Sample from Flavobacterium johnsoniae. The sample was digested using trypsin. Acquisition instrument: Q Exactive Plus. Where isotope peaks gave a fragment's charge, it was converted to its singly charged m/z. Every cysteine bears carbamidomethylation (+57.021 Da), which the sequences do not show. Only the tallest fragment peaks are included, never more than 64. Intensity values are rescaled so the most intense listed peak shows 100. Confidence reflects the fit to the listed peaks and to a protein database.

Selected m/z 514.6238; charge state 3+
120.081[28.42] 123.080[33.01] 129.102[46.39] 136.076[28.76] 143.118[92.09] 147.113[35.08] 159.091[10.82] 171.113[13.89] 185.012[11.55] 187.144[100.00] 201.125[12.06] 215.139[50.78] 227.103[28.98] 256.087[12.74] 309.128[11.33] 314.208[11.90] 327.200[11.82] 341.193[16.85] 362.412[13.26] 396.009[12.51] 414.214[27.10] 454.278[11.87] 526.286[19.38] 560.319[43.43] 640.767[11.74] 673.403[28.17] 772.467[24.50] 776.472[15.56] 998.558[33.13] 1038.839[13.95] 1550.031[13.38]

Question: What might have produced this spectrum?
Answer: TLVTEPEVINWIK
ID confidence: confident, 99%

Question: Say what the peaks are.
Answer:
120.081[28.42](?) 123.080[33.01](?) 129.102[46.39](y_1-H2O) 136.076[28.76](?) 143.118[92.09](?) 147.113[35.08](y_1) 159.091[10.82](W immonium) 171.113[13.89](?) 185.012[11.55](?) 187.144[100.00](a_2) 201.125[12.06](internal VT) 215.139[50.78](b_2) 227.103[28.98](internal EP) 256.087[12.74](?) 309.128[11.33](?) 314.208[11.90](b_3) 327.200[11.82](internal VIN) 341.193[16.85](?) 362.412[13.26](?) 396.009[12.51](?) 414.214[27.10](internal INW) 454.278[11.87](?) 526.286[19.38](b_5-H2O) 560.319[43.43](y_4) 640.767[11.74](?) 673.403[28.17](y_5) 772.467[24.50](y_6) 776.472[15.56](?) 998.558[33.13](y_8) 1038.839[13.95](?) 1550.031[13.38](?)

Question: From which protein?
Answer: Glutathione peroxidase (BKM63_18440, A0A1J7C583), residues 182 to 194.

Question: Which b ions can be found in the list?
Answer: b2 and b3.

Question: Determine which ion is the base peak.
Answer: The signal at m/z 187.144 corresponds to a_2, namely the first 2 residues (TL), charge 1+, minus CO.

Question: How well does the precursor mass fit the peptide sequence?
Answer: The mass error is -0.3 ppm, as the calculated m/z is 514.6240.